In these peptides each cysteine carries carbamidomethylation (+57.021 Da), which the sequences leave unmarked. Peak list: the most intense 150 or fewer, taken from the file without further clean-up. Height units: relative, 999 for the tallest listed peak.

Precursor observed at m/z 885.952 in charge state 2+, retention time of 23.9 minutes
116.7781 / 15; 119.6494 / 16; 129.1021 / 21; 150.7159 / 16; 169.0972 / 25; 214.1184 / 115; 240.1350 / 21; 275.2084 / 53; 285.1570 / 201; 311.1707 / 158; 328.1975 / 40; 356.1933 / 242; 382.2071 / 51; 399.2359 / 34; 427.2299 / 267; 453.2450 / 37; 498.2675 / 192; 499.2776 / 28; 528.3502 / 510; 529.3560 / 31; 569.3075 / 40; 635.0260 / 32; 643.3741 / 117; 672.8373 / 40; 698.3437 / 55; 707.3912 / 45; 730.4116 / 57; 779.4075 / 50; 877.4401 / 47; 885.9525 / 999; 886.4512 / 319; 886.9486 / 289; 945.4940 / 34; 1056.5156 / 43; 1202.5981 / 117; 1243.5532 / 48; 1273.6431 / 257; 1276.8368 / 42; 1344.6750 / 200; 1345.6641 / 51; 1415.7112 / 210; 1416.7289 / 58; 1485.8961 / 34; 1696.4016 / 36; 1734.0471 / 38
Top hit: AAAAAAAAEQQSSN[Deamidated]GPVKK
Probability correct: 0.99
Source protein: Beta-sarcoglycan (SGCB, Q16585); Position in protein: 2-20; Protein's organism: Homo sapiens; Residues whose order the peaks leave open: Q11-S12, G15-V17
Peaks accounted for:
* 885.95 = precursor++
* 528.35 = y5
* 886.45 = precursor++ iso1
* 886.95 = precursor++ iso2
* 427.23 = b6
* 1273.64 = y12
* 356.19 = b5
* 1415.71 = y14
* 285.16 = b4
* 1344.68 = y13
* 498.27 = b7
* 643.37 = y6
* 1202.60 = y11
* 214.12 = b3
* 730.41 = y7
* 698.34 = b9
* 275.21 = y2
* 779.41 = y16++
* 1243.55 = b14
* 877.44 = precursor-NH3++
* 1056.52 = y10-NH3
* 328.20 = a5
* 569.31 = b8
* 672.84 = y13++
* 399.24 = a6
* 945.49 = y9
* 529.36 = y5 iso1
* 129.10 = y1-H2O

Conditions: Taxon: Homo sapiens. Cleaved with trypsin. MS2 fragmentation method: HCD.